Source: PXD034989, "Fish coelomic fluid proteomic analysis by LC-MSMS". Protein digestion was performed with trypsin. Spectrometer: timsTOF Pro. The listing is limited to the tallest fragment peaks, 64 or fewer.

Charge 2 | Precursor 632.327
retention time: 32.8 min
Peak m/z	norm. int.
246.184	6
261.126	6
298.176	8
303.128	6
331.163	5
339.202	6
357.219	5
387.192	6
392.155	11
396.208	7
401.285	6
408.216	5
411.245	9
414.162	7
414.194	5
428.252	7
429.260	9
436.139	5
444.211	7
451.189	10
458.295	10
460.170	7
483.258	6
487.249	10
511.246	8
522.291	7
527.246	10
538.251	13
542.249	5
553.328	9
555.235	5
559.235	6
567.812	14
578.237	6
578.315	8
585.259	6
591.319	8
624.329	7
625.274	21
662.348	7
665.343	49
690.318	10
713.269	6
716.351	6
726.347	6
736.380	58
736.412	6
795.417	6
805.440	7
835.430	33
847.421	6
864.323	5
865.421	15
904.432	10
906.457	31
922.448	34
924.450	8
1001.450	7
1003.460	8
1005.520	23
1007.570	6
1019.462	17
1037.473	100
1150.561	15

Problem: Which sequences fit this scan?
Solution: LLDGEASGLSSSK
How sure: secure

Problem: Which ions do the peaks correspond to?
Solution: 1037.473 y11; 736.380 y8; 665.343 y7; 922.448 y10; 1019.462 y11-18; 865.421 y9; 1150.561 y12; 904.432 y10-18; 578.315 y6; 847.421 y9-18; 408.216 y4
Likely co-fragmented peptide: EKVAPLSEDFK/2 at m/z 631.83, with 428.252 b4; 538.251 y4; 906.457 y8; 1005.520 y9